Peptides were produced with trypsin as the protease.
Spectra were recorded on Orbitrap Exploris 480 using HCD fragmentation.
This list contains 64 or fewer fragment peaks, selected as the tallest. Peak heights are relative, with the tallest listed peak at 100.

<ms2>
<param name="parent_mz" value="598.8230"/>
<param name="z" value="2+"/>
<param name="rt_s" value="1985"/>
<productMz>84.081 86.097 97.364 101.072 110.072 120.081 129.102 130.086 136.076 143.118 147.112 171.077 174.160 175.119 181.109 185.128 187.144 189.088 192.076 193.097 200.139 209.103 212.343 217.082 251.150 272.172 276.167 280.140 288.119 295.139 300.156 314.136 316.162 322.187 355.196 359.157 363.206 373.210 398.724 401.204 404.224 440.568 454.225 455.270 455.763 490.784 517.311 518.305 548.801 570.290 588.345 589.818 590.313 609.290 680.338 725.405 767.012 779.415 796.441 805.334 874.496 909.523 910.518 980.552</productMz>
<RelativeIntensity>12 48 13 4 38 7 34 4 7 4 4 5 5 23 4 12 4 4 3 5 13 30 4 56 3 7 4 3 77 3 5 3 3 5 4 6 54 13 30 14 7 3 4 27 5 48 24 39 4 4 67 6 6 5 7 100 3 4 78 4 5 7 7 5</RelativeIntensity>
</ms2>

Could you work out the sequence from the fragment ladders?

For precursor m/z 598.8230 and charge 2+: neutral mass 1195.631 Da.

y series, reading in from the C-terminus, initial value water plus a proton (19.018):
y1 175.119: +156.101 = R
y2 276.167: +101.048 = T
y3 404.224: +128.057 = Q
y4 517.311: +113.087 = L/I
y5 588.345: +71.034 = A
y6 725.405: +137.060 = H
y7 796.441: +71.036 = A
y8 909.523: +113.082 = L/I
y9 980.552: +71.029 = A
Taking the last y ion from MH+ leaves 216.09 = a gap that may be C + L/I, or D + T, or E + S (this step gives no order)

b series, N-terminal residue first, counted from a proton (1.007):
b2 217.082: +216.075 = a gap that may be C + L/I, or D + T, or E + S (this step gives no order)
b3 288.119: +71.037 = A
b4 401.204: +113.085 = L/I
b(n) 680.338: +279.134 = a gap that this step does not resolve

Partial sequence: [216.075]ALAHALQTR. Read L as L or I.

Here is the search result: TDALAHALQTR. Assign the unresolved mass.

TD accounts for the 216.075 gap (calc. 216.075).
The peptide's calculated mass is 1195.631 Da.

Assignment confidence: almost certain, 99%
Peak annotations: {"86.097": "L/I immonium", "101.072": "Q immonium", "110.072": "H immonium", "175.119": "y_1", "181.109": "internal AH-CO", "185.128": "internal AL", "189.088": "a_2", "209.103": "internal AH", "217.082": "b_2", "276.167": "y_2", "280.140": "internal AHA", "288.119": "b_3", "300.156": "internal DAL", "322.187": "internal LAH", "363.206": "y_6++", "373.210": "a_4", "398.724": "y_7++", "401.204": "b_4", "404.224": "y_3", "454.225": "b_5-H2O", "455.270": "y_8++", "490.784": "y_9++", "517.311": "y_4", "588.345": "y_5", "589.818": "precursor-H2O++", "590.313": "precursor-NH3++", "680.338": "b_7", "725.405": "y_6", "779.415": "y_7-NH3", "796.441": "y_7", "909.523": "y_8", "980.552": "y_9"}